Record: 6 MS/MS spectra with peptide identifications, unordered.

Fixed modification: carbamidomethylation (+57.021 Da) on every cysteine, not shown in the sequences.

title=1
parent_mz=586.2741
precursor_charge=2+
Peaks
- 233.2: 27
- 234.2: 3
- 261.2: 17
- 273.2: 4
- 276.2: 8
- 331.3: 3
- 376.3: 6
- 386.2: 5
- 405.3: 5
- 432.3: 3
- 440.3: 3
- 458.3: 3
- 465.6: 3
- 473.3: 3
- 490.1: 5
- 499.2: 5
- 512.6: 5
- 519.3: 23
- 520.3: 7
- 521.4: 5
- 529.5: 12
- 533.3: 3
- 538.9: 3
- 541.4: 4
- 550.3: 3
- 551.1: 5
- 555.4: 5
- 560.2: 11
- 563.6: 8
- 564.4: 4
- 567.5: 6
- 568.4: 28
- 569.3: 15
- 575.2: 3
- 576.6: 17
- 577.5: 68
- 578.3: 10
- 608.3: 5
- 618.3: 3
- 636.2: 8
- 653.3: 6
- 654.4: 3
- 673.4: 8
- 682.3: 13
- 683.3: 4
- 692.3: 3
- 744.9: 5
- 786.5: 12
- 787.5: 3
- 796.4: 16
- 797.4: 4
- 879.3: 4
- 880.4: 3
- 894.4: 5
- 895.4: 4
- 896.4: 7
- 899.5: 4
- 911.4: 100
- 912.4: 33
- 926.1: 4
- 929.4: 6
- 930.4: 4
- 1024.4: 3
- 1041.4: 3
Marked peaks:
m/z 276.2: y2 +TR
m/z 405.3: y3 +E
m/z 519.3: y4 +N
m/z 682.3: y5 +Y
m/z 796.4: y6 +N
m/z 911.4: y7 +D
m/z 1024.4: y8 +I
m/z 261.2: b2 +FI
m/z 376.3: b3 +D
m/z 653.3: b5 +NY
m/z 896.4: b7 +NE
m/z 894.4: y7-NH3
m/z 473.3: b4-NH3
m/z 879.3: b7-NH3
m/z 233.2: a2
m/z 577.5: precursor-H2O^2+
m/z 520.3: y4 isotope
m/z 654.4: b5 isotope
m/z 683.3: y5 isotope
m/z 797.4: y6 isotope
m/z 912.4: y7 isotope
Peptide call: FIDNYNETR, very strong, 99%
Bonds covered: 7 of 8

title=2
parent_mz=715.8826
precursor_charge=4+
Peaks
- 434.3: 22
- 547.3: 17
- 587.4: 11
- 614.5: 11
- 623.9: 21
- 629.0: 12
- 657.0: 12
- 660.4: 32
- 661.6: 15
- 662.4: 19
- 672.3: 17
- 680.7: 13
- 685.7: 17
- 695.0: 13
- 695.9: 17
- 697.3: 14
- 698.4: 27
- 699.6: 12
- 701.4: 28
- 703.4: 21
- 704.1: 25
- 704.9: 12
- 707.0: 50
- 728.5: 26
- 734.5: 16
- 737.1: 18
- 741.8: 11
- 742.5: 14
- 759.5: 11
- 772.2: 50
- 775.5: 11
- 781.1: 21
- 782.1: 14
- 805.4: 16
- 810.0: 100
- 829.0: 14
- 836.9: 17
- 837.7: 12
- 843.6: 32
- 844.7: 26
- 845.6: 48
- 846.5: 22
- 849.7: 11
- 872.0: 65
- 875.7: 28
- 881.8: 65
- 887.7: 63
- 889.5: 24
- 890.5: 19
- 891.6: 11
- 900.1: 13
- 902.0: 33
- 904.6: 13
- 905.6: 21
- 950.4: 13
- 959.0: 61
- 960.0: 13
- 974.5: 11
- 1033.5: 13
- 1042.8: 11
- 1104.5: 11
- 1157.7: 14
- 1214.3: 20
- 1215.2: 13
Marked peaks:
m/z 434.3: y3 +WTK
m/z 547.3: y4 +L
m/z 660.4: y5 +I
m/z 759.5: y6 +V
m/z 974.5: y8 +QS
m/z 695.0: y12^2+
m/z 887.7: y24^3+
m/z 587.4: b11^2+
m/z 737.1: b14^2+ +SPD
m/z 829.0: b16^2+ +PS
m/z 1157.7: b22^2+
m/z 1214.3: b23^2+ +L
m/z 742.5: y6-NH3
Peptide call: TVNPALDLHIVSPDPSTEQSVILWTK, strong, 90%
Bonds covered: 9 of 25

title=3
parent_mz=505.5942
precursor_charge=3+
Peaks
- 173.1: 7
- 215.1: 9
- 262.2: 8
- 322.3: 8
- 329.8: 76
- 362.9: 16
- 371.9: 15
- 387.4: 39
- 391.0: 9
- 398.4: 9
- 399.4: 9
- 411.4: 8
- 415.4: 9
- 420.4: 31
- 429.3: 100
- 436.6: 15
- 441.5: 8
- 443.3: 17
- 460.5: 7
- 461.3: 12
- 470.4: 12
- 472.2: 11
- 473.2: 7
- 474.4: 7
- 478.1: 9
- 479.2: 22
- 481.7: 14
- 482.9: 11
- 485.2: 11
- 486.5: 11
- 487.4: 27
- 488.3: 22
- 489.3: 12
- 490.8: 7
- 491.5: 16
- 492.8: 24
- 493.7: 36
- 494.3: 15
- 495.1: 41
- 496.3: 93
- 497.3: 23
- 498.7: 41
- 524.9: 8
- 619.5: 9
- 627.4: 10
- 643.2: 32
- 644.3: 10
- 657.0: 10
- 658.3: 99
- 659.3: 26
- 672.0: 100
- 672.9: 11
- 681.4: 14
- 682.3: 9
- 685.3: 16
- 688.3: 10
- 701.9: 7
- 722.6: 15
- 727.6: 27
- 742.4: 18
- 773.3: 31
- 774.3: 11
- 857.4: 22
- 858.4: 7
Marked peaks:
m/z 658.3: y6
m/z 329.8: y6^2+
m/z 773.3: y7 +D
m/z 387.4: y7^2+
m/z 436.6: y8^2+ +V
m/z 672.0: y12^2+
m/z 722.6: y13^2+ +T
m/z 173.1: b2 +AT
m/z 643.2: b6
m/z 322.3: b6^2+
m/z 742.4: b7 +V
m/z 371.9: b7^2+
m/z 857.4: b8 +D
m/z 429.3: b8^2+
m/z 685.3: b13^2+
m/z 420.4: b8-H2O^2+
m/z 644.3: b6 isotope
m/z 659.3: y6 isotope
m/z 774.3: y7 isotope
m/z 858.4: b8 isotope
Peptide call: ATNKVEVDPDAVEK, very strong, 99%
Bonds covered: 6 of 13

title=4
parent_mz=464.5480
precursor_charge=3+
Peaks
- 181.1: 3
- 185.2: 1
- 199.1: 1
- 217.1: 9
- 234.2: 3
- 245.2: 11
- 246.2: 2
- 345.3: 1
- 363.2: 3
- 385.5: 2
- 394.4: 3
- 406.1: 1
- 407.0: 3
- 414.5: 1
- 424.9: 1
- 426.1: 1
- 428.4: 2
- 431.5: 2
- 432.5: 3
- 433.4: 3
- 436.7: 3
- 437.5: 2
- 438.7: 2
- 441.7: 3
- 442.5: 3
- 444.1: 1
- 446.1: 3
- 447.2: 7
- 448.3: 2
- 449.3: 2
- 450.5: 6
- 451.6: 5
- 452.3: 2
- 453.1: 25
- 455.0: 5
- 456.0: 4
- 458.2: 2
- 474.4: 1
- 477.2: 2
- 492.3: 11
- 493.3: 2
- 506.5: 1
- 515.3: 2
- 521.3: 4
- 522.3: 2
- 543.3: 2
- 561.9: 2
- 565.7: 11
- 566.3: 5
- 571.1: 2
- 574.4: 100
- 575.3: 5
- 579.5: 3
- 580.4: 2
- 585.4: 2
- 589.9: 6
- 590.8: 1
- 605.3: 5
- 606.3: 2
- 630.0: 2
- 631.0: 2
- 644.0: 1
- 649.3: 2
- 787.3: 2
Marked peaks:
m/z 234.2: y2 +SK
m/z 363.2: y3 +E
m/z 492.3: y4 +E
m/z 605.3: y5 +L
m/z 574.4: y10^2+
m/z 245.2: b2 +DE
m/z 394.4: b7^2+
m/z 217.1: a2 or y2-NH3
m/z 565.7: y10-H2O^2+ or y10-NH3^2+
m/z 493.3: y4 isotope
m/z 606.3: y5 isotope
Peptide call: DEGKNENLEESK, very strong, 99%
Bonds covered: 5 of 11

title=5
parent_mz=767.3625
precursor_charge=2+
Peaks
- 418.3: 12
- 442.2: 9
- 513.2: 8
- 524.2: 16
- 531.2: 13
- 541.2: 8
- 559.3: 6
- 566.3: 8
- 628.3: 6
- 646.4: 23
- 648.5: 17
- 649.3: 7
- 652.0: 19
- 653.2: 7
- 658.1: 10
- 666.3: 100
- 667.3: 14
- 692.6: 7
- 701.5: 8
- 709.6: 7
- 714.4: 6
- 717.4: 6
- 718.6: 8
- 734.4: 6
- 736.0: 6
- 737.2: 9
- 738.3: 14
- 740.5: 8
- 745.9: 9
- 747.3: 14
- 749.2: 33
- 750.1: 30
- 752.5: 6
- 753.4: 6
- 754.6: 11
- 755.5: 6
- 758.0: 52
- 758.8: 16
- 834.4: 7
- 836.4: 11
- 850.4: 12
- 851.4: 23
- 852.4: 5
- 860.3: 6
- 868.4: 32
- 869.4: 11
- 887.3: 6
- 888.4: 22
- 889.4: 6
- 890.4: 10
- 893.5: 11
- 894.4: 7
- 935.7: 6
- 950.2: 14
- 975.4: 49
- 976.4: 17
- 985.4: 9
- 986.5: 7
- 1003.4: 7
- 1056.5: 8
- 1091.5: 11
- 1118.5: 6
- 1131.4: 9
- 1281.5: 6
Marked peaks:
m/z 418.3: y3 +QDR
m/z 531.2: y4 +I
m/z 717.4: y5 +W
m/z 888.4: y7 +GN
m/z 975.4: y8 +S
m/z 1131.4: y10 +GV
m/z 566.3: y10^2+
m/z 559.3: b5
m/z 1003.4: b9
m/z 513.2: y4-H2O
m/z 1056.5: y9-H2O
m/z 442.2: b4-H2O
m/z 541.2: b5-H2O
m/z 628.3: b6-H2O
m/z 985.4: b9-H2O
m/z 646.4: y11^2+ or b6
m/z 758.0: precursor-H2O^2+
m/z 889.4: y7 isotope
m/z 976.4: y8 isotope
Peptide call: ELCGVSGNWIQDR, very strong, 99%
Bonds covered: 6 of 12

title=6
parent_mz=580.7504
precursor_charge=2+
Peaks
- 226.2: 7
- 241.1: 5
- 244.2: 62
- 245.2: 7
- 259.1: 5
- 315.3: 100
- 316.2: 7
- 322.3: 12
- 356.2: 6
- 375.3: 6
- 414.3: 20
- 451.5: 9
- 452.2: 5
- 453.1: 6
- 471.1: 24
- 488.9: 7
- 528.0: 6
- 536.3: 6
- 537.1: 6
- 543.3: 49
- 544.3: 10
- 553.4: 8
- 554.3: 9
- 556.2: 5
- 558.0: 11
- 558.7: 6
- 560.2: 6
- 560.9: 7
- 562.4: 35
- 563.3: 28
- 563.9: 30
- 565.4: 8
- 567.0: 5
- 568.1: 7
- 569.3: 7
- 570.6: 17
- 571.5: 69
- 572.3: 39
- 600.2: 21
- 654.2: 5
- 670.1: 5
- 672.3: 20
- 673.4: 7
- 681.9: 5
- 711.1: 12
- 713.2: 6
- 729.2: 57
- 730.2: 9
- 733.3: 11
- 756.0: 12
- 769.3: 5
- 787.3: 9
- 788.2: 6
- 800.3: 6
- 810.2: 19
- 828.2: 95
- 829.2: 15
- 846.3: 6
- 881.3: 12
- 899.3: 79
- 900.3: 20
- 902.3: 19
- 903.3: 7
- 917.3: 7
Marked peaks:
m/z 244.2: y2 +PK
m/z 315.3: y3 +A
m/z 414.3: y4 +V
m/z 543.3: y5 +E
m/z 672.3: y6 +E
m/z 787.3: y7 +D
m/z 902.3: y8 +D
m/z 259.1: b2 +EE
m/z 846.3: b7
m/z 917.3: b8 +A
m/z 226.2: y2-H2O
m/z 241.1: b2-H2O
m/z 356.2: b3-H2O
m/z 471.1: b4-H2O
m/z 600.2: b5-H2O
m/z 729.2: b6-H2O
m/z 828.2: b7-H2O
m/z 899.3: b8-H2O
m/z 571.5: precursor-H2O^2+
m/z 544.3: y5 isotope
m/z 673.4: y6 isotope
m/z 730.2: b6-H2O isotope
m/z 788.2: y7 isotope
m/z 829.2: b7-H2O isotope
m/z 900.3: b8-H2O isotope
m/z 903.3: y8 isotope
Peptide call: EEDDEEVAPK, very strong, 99%
Bonds covered: 7 of 9

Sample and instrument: The sample is from Magallana gigas. The peptides come from proteins digested with trypsin. MS2 resolution: low (0.5 m/z tolerance).